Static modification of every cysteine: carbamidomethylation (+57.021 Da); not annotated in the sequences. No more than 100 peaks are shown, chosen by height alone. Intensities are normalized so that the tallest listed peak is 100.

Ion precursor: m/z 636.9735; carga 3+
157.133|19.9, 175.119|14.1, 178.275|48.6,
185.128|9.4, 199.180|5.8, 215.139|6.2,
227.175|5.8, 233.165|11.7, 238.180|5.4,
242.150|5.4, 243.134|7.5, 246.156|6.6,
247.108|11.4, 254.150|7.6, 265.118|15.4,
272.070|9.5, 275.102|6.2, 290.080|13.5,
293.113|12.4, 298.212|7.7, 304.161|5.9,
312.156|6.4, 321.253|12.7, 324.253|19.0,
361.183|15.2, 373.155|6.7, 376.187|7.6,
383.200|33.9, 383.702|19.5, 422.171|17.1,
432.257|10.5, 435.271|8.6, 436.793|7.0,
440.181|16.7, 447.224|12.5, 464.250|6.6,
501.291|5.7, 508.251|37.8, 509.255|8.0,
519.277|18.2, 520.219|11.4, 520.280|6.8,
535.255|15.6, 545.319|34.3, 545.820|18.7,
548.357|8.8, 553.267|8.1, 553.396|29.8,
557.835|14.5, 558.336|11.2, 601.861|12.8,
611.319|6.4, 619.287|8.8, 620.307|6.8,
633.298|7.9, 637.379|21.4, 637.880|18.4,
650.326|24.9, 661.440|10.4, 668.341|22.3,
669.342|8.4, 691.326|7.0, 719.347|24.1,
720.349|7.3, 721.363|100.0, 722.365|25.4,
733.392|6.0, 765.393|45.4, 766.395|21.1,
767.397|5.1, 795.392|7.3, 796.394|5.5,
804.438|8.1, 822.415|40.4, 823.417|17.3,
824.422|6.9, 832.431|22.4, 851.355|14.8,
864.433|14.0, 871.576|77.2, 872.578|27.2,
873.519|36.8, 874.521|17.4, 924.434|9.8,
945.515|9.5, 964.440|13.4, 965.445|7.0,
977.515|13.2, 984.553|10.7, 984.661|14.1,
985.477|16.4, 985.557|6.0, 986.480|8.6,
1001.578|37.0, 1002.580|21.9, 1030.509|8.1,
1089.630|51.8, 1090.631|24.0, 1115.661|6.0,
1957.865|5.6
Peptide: EYFLLEEYGPGFW[Dioxidation]VK (0.85)
PTMs: dioxidation on W13
Formula: C94H125N17O26
Calculated mass: 1907.8982 Da
Backbone bonds with an ion: 10 of 14
Measured neutral mass: 1907.899 Da
Order not shown by the fragments: E1-Y2, L5-E6, W13-K15
Peaks accounted for: 265.118 [a2] | 275.102 [b2-H2O] | 293.113 [b2] | 383.200 [y6 2+] | 383.702 [y6 2+ isotope] | 422.171 [b3-H2O] | 440.181 [b3] | 447.224 [y3-NH3] | 464.250 [y3] | 520.219 [internal PGFW[Dioxidation]] | 535.255 [b4-H2O] | 553.267 [b4] | 611.319 [y4] | 619.287 [internal PGFW[Dioxidation]V] | 668.341 [y5] | 669.342 [y5 isotope] | 765.393 [y6] | 766.395 [y6 isotope] | 767.397 [a6] | 795.392 [b6] | 796.394 [b6 isotope] | 822.415 [y7] | 823.417 [y7 isotope] | 824.422 [y7 2nd isotope] | 924.434 [b7] | 985.477 [y8] | 986.480 [y8 isotope]

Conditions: Taxonomy: Saccharomyces cerevisiae. Sample details: run type: fraction series; material: purified MCM2-7 double hexamer-Sld3/Sld7 protein complex; treatment: BS3 crosslinking; dose: 5 mM BS3; extract: tryptic peptides, size exclusion enriched crosslinked peptides; fraction: SEC fraction 10. Protease for the digest: trypsin. Note that the instrument was Orbitrap Fusion Lumos.